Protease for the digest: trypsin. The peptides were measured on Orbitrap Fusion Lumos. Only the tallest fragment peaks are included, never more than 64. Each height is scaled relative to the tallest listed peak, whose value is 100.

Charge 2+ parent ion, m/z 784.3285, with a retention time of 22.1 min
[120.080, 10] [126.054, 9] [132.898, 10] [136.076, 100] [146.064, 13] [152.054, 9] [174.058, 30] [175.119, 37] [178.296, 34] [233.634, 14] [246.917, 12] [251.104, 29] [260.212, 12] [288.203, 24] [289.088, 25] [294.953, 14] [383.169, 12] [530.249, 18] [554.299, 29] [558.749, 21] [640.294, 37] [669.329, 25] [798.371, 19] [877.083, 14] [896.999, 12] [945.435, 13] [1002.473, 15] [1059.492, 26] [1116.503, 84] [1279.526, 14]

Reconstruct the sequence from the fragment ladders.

The precursor sits at m/z 784.3285 with charge 2+, so the neutral mass is 1566.642 Da.

Take water plus a proton (19.018) as the start and read the y series from the C-terminus:
y1 175.119: +156.101 = R
y2 288.203: +113.084 = L/I
y4 554.299: +266.096 = possibly E + H (order not shown)
y5 669.329: +115.030 = D
y6 798.371: +129.042 = E
y7 945.435: +147.064 = F
y8 1002.473: +57.038 = G
y9 1059.492: +57.019 = G
y10 1116.503: +57.011 = G
From the last y ion to the intact peptide (MH+): 451.15 = residues not identified by this step

b series | from N-terminus | start H+ (1.007):
b1 174.058: +173.051 = M with the terminal +42.01
b2 289.088: +115.030 = D

Joining the ladders at b 289.088 and y 1116.503: 163.07 = Y

Putting the steps together: (+42.01)-MDYGGGFED[gap 266.096]LR. This is not a full sequence. Mass does not tell L from I, so L stands for either.

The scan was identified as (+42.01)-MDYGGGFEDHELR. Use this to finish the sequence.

The gap of 266.096 is HE, calculated 266.102.
Peptide mass: 1566.641 Da (calculated).

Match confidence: almost certain
Peak assignments: 120.08: Imm-F | 136.08: Imm-Y | 146.06: a1+ | 174.06: b1+ | 175.12: y1+ | 288.20: y2+ | 289.09: b2+ | 530.25: y9++ | 554.30: y4+ | 558.75: y10++ | 640.29: y11++ | 669.33: y5+ | 798.37: y6+ | 945.44: y7+ | 1002.47: y8+ | 1059.49: y9+ | 1116.50: y10+